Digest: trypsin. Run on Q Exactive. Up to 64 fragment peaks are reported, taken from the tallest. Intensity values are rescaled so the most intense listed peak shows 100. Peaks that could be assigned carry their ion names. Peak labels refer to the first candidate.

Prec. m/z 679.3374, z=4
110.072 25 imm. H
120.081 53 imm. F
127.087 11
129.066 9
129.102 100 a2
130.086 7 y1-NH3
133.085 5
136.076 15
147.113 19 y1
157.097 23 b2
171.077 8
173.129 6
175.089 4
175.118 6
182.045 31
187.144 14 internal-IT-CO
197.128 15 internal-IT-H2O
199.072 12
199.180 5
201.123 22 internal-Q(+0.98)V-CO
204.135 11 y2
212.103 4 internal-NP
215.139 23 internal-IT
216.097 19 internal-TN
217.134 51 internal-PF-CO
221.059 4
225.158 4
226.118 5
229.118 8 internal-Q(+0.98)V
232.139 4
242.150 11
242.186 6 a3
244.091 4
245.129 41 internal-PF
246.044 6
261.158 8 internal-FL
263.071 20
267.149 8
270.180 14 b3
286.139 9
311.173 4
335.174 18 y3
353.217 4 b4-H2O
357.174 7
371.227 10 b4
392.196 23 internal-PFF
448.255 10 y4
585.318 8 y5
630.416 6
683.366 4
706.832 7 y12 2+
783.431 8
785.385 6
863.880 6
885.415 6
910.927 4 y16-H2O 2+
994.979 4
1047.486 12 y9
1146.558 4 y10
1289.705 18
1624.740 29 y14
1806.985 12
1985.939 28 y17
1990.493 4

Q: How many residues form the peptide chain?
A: It contains 24 residues.

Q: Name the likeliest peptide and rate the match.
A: GVITNPFFLTPDHQ(+0.98)VFDAEHLMGK
Estimated probability: 0.95

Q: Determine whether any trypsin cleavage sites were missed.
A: None present.